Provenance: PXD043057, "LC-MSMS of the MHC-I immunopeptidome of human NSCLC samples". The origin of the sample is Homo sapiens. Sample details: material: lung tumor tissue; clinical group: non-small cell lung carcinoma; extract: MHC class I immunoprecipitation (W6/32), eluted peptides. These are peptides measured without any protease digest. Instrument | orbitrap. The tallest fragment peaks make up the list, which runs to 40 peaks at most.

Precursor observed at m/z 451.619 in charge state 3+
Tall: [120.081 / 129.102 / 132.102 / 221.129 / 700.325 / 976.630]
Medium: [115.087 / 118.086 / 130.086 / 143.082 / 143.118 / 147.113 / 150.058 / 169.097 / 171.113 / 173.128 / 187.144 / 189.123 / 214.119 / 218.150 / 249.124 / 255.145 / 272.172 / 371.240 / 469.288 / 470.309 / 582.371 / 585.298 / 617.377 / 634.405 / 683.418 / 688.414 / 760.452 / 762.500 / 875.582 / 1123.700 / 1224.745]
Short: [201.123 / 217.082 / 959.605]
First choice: KTFTIKRFLAK
Match probability: 99%
Competing matches: n/a
Modifications: none; Calculated monoisotopic mass: 1351.8340 Da; Bonds covered: 8 of 10; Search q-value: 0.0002; Source protein: Ribosomal protein eL39-like 2 (RPL39L, Q96EH5); Order taken from the database: R7-L9
Fragment assignments: 120.081 (imm F); 129.102 (y1-H2O); 130.086 (y1-NH3); 147.113 (y1); 201.123 (y2-NH3); 218.150 (y2); 617.377 (y5-NH3); 634.405 (y5); 762.500 (y6); 875.582 (y7); 959.605 (y8-NH3); 976.630 (y8); 1123.700 (y9); 1224.745 (y10)